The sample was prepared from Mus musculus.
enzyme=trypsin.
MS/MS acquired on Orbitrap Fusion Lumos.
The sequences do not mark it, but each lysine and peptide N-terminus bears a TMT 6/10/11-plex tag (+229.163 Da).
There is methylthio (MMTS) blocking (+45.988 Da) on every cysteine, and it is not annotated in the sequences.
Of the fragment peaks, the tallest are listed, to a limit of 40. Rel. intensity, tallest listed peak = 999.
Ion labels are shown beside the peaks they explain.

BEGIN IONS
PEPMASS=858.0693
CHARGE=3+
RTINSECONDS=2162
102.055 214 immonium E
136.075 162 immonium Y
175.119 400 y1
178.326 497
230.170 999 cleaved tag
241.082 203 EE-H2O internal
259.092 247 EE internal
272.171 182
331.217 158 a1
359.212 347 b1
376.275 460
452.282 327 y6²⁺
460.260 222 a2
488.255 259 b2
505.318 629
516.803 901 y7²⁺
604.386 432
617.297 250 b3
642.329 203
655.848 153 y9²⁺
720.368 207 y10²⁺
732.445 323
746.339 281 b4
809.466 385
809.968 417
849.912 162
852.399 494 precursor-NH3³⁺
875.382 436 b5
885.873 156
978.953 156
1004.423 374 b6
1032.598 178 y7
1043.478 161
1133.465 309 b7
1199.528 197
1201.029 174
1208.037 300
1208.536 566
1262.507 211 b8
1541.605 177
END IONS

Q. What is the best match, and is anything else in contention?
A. EEEEEEEEYDEGSNLKR
Estimated probability: 99%
Alternative assignments: none close

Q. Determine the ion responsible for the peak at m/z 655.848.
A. m/z 655.848 is due to y9²⁺, that is, the last 9 residues (YDEGSNLKR), charge 2+.

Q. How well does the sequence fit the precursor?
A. Theoretical m/z 858.0695; mass error -0.2 ppm.